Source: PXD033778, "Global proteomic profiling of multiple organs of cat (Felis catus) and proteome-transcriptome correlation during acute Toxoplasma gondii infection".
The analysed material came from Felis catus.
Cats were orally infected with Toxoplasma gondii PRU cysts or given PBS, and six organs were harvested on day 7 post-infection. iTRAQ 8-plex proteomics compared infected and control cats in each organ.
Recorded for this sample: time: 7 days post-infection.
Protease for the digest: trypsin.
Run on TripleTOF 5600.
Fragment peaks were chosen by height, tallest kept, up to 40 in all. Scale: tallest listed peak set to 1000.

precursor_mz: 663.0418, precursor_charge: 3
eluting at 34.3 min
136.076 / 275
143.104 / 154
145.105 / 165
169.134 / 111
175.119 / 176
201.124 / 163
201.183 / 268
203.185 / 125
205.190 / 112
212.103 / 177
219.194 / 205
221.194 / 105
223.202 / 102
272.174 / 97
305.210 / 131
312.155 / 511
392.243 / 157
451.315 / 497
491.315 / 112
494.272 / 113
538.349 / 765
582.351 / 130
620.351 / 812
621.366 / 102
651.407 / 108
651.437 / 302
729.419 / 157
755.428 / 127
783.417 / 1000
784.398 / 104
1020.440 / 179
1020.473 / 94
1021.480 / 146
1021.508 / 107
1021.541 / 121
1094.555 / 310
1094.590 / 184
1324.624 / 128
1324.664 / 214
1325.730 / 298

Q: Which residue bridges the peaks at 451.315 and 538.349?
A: That is a gap of 87.034, so it matches serine (S) (residue mass 87.032).

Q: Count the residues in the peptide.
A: 12 amino acid residues.

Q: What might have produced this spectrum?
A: [iTRAQ8plex]-SVEYPVDLEISK[iTRAQ8plex] (confident, 99%)

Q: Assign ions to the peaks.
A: 451.315 -> y1 +K[iTRAQ8plex]; 538.349 -> y2 +S; 651.437 -> y3 +I; 392.243 -> b1 +[iTRAQ8plex]-S; 491.315 -> b2 +V; 620.351 -> b3 +E; 783.417 -> b4 +Y; 1094.555 -> b7 +PVD; 201.124 -> int(IS); 312.155 -> int(PVD); 136.076 -> immonium Y; 305.210 -> cleaved tag

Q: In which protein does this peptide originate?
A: Ubiquitin carboxyl-terminal hydrolase (USP10, A0ABI7WIR1), residues 880 to 891.

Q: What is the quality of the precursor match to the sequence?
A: Against the calculated m/z of 663.0451, the error is -5.0 ppm.